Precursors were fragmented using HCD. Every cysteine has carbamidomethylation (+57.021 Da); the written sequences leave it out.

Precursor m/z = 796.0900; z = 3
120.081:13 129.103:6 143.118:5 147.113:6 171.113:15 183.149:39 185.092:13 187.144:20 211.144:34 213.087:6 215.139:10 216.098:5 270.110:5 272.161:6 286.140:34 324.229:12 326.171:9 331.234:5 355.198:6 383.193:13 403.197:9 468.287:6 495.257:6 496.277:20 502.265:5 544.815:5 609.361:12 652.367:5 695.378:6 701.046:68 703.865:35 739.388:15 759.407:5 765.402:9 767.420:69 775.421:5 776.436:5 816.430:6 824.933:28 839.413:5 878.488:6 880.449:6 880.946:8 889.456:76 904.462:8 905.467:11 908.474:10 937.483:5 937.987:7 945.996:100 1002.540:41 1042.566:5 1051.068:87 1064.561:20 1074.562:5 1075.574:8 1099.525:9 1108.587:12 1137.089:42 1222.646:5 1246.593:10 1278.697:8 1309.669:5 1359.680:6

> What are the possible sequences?
IGDPLLEDTRMGPLINRPHLE
Confidence in the match: very strong

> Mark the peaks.
mz,ion
143.118,a2
171.113,b2
183.149,internal PL-CO
185.092,internal DP-CO
211.144,internal PL
213.087,internal DP
270.110,internal GDP
286.140,b3
324.229,internal PLL
326.171,internal DPL
355.198,a4
383.193,b4
495.257,y4
496.277,b5
544.815,y9 2+
609.361,b6
701.046,y18 3+
739.388,y19 3+
765.402,y6
767.420,y13 2+
824.933,y14 2+
878.488,y7
880.449,y15-H2O 2+
880.946,y15-NH3 2+
889.456,y15 2+
937.987,b17-NH3 2+
945.996,y16 2+
1002.540,y17 2+
1051.068,y18 2+
1108.587,y19 2+
1137.089,y20 2+